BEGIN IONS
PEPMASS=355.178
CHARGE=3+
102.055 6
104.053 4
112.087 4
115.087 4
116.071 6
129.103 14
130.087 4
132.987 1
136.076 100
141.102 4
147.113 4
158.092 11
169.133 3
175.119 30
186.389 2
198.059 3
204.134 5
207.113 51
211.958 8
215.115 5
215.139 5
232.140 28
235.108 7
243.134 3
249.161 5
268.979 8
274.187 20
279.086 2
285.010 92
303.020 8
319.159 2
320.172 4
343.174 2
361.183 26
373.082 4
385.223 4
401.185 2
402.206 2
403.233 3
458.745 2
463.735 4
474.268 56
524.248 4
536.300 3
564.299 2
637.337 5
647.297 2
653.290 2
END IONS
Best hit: M(ox)IREDEVR
Confidence in the match: 90%
Mods: oxidation on M1 | Chemical formula: C42H74N14O16S | Theoretical neutral mass: 1062.5128 Da | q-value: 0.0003 | Species: Bacillus subtilis | Order not fixed by the main ion series: E4-D5
Peak identities: y1 175.12, y2 274.19, y3 403.23, y5 647.30, y6^2+ 402.21, y7^2+ 458.75, y1-NH3 158.09, y3-H2O 385.22, imm(E) 102.06, imm(M) 104.05, imm(R-NH3) 112.09

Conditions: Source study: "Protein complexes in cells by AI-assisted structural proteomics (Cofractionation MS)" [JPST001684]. Taxonomy: Bacillus subtilis subsp. subtilis str. 168. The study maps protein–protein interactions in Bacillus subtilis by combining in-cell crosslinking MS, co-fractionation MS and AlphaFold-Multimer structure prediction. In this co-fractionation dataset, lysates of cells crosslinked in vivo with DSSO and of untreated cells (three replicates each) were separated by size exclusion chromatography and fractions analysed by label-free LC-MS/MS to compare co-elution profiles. Digest: trypsin. Measurements were performed with Q Exactive as the instrument.